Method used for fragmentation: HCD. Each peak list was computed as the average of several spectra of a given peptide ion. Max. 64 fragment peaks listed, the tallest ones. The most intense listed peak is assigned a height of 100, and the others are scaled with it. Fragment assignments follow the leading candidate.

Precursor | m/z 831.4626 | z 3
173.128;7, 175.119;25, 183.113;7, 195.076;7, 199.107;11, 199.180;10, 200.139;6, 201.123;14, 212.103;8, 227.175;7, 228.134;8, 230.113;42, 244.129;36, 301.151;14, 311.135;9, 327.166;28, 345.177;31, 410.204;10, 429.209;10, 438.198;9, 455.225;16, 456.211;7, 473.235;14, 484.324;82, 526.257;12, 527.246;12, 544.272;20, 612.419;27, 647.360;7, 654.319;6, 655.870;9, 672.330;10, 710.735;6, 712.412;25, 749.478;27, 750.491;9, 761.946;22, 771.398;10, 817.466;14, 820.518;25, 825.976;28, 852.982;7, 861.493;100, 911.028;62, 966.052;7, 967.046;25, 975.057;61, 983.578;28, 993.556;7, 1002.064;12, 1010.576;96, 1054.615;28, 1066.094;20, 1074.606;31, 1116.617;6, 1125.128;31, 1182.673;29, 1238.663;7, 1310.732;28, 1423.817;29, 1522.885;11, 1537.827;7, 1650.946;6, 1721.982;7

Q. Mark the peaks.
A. y1 = 175.12; y4 = 484.32; y5 = 612.42; y6 = 749.48; y7 = 820.52; y8 = 983.58; y9 = 1054.62; y11^2 = 655.87; y12 = 1423.82; y12^2 = 712.41; y13 = 1522.89; y13^2 = 761.95; y14 = 1650.95; y14^2 = 825.98; y15 = 1721.98; y15^2 = 861.49; y16^2 = 911.03; y17^2 = 975.06; y18^2 = 1010.58; y19^2 = 1074.61; y20^2 = 1125.13; b3 = 244.13; b4 = 345.18; b5 = 473.24; b6 = 544.27; b7 = 672.33; b8 = 771.40; y11-NH3^2 = 647.36; y14-NH3^2 = 817.47; y15-NH3^2 = 852.98; y18-NH3^2 = 1002.06; y19-NH3^2 = 1066.09; y20-NH3^2 = 1116.62; b4-H2O = 327.17; b5-H2O = 455.23; b5-NH3 = 456.21; b6-H2O = 526.26; b6-NH3 = 527.25; b7-H2O = 654.32; int VT-CO = 173.13; int VT-H2O = 183.11; int QV-CO = 200.14; int VT = 201.12; int TQ-H2O = 212.10; int QV = 228.13; int TQ = 230.11; int TQA = 301.15; int TQAQ = 429.21; y6 isotope = 750.49

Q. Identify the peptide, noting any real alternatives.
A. SGVTQAQVAQVLQQAYAHKPLVR - 0.99